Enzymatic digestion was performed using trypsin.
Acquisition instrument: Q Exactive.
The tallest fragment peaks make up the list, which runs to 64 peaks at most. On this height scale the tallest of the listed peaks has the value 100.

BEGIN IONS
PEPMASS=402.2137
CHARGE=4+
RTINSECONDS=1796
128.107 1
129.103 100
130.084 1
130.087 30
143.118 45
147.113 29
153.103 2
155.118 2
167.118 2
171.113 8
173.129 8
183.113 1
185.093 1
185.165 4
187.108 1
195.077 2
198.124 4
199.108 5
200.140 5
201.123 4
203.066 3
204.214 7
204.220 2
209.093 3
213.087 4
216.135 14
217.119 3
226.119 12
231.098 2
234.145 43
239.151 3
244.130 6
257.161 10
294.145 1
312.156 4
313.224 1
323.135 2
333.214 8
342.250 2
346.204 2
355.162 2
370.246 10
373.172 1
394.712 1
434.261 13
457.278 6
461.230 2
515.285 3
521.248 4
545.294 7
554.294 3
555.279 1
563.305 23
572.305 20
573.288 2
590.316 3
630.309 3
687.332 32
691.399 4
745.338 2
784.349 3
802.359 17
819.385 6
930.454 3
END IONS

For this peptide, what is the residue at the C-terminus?
Lysine (K).

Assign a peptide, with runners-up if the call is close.
LGGKLSEDDKETVSK (prob. 99%)

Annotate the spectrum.
m/z 129.103: y1-H2O
m/z 143.118: a2
m/z 234.145: y2
m/z 130.087: y1-NH3
m/z 147.113: y1
m/z 563.305: y5
m/z 216.135: y2-H2O
m/z 434.261: y4
m/z 173.129: internal LS-CO
m/z 171.113: b2
m/z 333.214: y3
m/z 545.294: y5-H2O
m/z 244.130: internal DK
m/z 200.140: a3
m/z 201.123: internal LS
m/z 213.087: internal ET-H2O
m/z 691.399: y6
m/z 217.119: y2-NH3
m/z 346.204: y6++
m/z 355.162: internal DKE-H2O
m/z 461.230: y8++
m/z 231.098: internal ET
m/z 153.103: b2-H2O
m/z 187.108: internal VS
m/z 394.712: y7-H2O++
m/z 183.113: internal LS-H2O
m/z 373.172: internal DKE

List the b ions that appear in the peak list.
b2.

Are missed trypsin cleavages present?
Yes; the enzyme missed 2, after K4 and K10.